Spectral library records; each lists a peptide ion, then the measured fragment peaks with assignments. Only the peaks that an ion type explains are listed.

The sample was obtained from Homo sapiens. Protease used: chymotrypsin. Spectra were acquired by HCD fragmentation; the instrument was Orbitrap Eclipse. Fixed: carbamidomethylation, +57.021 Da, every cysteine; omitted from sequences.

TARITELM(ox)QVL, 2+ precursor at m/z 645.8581
<peaks>
{132.101, 14%} y1
{155.080, 14%} b2-H2O
{173.091, 53%} b2
{231.170, 10%} y2
{393.227, 16%} b7^2
{457.740, 12%} b8-H2O^2
{466.747, 35%} b8^2
{543.323, 16%} b5
{672.368, 45%} b6
{757.459, 11%} a7
{767.436, 10%} b7-H2O
{785.452, 100%} b7
{868.482, 14%} b8-CH4SO
{932.487, 74%} b8
{996.538, 22%} b9-CH4SO
{1032.551, 26%} a9
{1060.545, 67%} b9
</peaks>
Confidence: 99%

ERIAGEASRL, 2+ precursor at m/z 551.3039
<peaks>
{132.102, 5%} y1
{269.124, 41%} b2-NH3
{271.175, 15%} y2-NH3
{286.150, 26%} b2
{358.210, 6%} y3-NH3
{364.195, 9%} b7^2
{375.234, 6%} y3
{382.210, 9%} b3-NH3
{446.272, 35%} y4
{477.244, 7%} b9-NH3^2
{478.272, 7%} y9-NH3^2
{485.757, 61%} b9^2
{486.783, 100%} y9^2
{527.294, 11%} b5
{542.299, 96%} precursor-H2O^2
{575.313, 5%} y5
{628.341, 8%} a6
{632.338, 36%} y6
{656.337, 44%} b6
{685.360, 6%} y7-H2O
{699.382, 5%} a7
{703.375, 73%} y7
{709.360, 5%} b7-H2O
{727.370, 23%} b7
{796.393, 7%} b8-H2O
{814.407, 18%} b8
{816.459, 69%} y8
{953.487, 11%} b9-NH3
</peaks>
Confidence: 99%

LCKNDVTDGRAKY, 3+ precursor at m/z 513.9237
<peaks>
{133.043, 17%} imm. C(cam)
{136.076, 65%} imm. Y
{182.081, 30%} y1
{297.672, 27%} y5^2
{316.148, 19%} b5^2
{508.248, 43%} precursor-NH3^3
{518.202, 19%} int(CKND)
{569.778, 16%} y10^2
{594.337, 52%} y5
{625.316, 26%} y11-NH3^2
{633.825, 46%} y11^2
{709.363, 55%} y6
{713.844, 37%} y12^2
{810.410, 100%} y7
{909.475, 26%} y8
{1138.554, 37%} y10
</peaks>
Confidence: 99%

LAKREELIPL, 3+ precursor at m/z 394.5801
<peaks>
{129.113, 4%} imm. R
{132.102, 12%} y1
{157.133, 19%} a2
{185.128, 11%} b2
{229.155, 72%} y2
{364.210, 20%} b6^2
{411.745, 6%} b7-H2O^2
{420.752, 30%} b7^2
{469.331, 4%} b4
{477.297, 4%} b8^2
{477.794, 4%} b8^2+i
{543.291, 8%} int(KREE)
{598.368, 5%} b5
{699.416, 20%} a6
{709.399, 6%} b6-H2O
{710.391, 5%} b6-NH3
{727.410, 100%} b6
{812.498, 45%} a7
{823.465, 4%} b7-NH3
{840.494, 89%} b7
</peaks>
Confidence: 99%

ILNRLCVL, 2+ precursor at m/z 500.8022
<peaks>
{132.102, 18%} y1
{133.043, 6%} imm. C(cam)
{199.180, 52%} a2
{227.175, 15%} b2
{231.169, 10%} y2
{341.217, 4%} b3
{384.235, 3%} int(LNR)
{497.320, 15%} b4
{544.269, 12%} int(NRLC)
{582.408, 4%} a5
{610.403, 13%} b5
{660.385, 7%} y5
{742.438, 12%} a6
{757.405, 6%} y6-NH3
{770.435, 52%} b6
{774.430, 100%} y6
{841.505, 29%} a7
{869.501, 18%} b7
{887.513, 68%} y7
</peaks>
Confidence: 99%